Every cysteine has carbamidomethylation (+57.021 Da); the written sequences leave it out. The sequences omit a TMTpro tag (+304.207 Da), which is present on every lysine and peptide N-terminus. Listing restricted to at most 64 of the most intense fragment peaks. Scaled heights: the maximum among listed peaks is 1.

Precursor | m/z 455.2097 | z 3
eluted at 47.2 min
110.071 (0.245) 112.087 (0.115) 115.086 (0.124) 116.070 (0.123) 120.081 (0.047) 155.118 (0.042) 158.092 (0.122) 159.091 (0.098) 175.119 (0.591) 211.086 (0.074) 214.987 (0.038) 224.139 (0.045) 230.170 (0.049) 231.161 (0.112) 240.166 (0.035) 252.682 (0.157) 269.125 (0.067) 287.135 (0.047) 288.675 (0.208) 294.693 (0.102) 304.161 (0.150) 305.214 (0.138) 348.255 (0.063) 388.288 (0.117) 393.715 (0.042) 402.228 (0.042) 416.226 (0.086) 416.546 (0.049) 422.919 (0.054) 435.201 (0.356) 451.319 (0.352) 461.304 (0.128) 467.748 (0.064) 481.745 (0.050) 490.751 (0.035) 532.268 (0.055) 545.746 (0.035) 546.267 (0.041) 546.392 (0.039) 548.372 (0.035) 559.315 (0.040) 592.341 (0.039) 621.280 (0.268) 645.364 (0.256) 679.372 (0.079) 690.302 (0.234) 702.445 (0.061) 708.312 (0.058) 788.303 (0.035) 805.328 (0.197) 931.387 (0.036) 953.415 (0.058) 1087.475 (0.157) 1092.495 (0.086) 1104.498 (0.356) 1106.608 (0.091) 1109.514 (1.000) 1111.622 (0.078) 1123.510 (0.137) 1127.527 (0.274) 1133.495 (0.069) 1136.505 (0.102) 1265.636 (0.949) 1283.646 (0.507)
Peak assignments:
175.119  y1
435.201  y3
621.280  y4
645.364  b3-H3PO4
690.302  y5-H3PO4
288.675  b2++
805.328  y6-H3PO4
304.161  y2
305.214  intact tag
158.092  y1-NH3
112.087  Imm-R-NH3
231.161  b1++
159.091  Imm-W
416.226  b4-H3PO4++
481.745  b5-H3PO4++
287.135  y2-NH3
546.267  b6-H3PO4++
559.315  b2-NH3
Assignment: RDS(ph)WMER
Probability correct: 0.99
Modified residues: phosphorylation on S3
Share of listed intensity explained: 33%
Cleavages seen: 6 of 6
Protein match: Disks large-associated protein 3 (Dlgap3, P97838)
Location: 769-775
Organism: Rattus norvegicus
Measured neutral mass: 1362.607 Da

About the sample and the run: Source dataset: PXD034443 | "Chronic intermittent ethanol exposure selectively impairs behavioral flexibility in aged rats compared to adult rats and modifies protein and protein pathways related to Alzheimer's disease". Sample organism: Rattus norvegicus. Sample details: material: hippocampus; time: aged (70 weeks old at start); extract: phosphopeptide enrichment; tmt mix: ethanol gavage and water gavage rats; fraction: 4. Digestion: trypsin. Measured on Q Exactive HF.